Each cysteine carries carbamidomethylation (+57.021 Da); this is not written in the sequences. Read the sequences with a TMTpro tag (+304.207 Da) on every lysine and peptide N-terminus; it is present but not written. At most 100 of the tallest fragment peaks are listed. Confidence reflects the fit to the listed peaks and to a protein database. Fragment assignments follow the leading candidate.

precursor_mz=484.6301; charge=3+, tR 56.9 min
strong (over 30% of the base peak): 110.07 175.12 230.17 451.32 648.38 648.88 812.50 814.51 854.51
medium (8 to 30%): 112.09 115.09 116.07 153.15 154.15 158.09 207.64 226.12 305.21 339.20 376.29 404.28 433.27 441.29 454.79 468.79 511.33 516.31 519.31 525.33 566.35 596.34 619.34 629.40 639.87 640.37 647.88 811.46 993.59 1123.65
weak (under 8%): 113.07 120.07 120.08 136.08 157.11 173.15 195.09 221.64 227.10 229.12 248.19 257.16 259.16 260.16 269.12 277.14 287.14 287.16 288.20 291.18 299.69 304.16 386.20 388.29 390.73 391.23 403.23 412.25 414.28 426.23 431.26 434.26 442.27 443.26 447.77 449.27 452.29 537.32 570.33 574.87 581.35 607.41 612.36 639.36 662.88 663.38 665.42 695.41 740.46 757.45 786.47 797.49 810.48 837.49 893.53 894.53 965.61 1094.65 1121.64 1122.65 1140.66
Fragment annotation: {"175.12": "y1+ +R", "304.16": "y2+ +E", "403.23": "y3+ +V", "516.31": "y4+ +L", "629.40": "y5+ +L", "757.45": "y6+ +Q", "854.51": "y7+ +P", "442.27": "b1+ +H", "221.64": "b1++", "299.69": "b2++ +R", "412.25": "b4++ +PQ", "468.79": "b5++ +L", "525.33": "b6++ +L", "574.87": "b7++ +V", "157.11": "y1-H2O+", "158.09": "y1-NH3+", "287.14": "y2-NH3+", "386.20": "y3-NH3+", "837.49": "y7-NH3+", "993.59": "y8-NH3+", "581.35": "b2-NH3+", "291.18": "b2-NH3++", "566.35": "b7-NH3++", "414.28": "a1+", "339.20": "int. PQL", "452.29": "int. PQLL", "110.07": "imm(H)", "112.09": "imm(R-NH3)", "305.21": "cleaved tag"}
Proposed peptide: HRPQLLVER (confidence 99%)
Mods: only the fixed ones
Precursor mass error: -0.6 ppm
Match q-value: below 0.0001
Organism: Homo sapiens
Measured neutral mass: 1450.868 Da
Order not fixed by the main ion series: none

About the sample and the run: Sample from Homo sapiens. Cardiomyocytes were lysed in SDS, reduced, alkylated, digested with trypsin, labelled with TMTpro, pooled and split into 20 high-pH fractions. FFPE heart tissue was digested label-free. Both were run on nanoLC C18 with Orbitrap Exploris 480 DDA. The sample was digested using trypsin. The mass spectrometer used was Orbitrap Exploris 480, with HCD as the fragmentation method.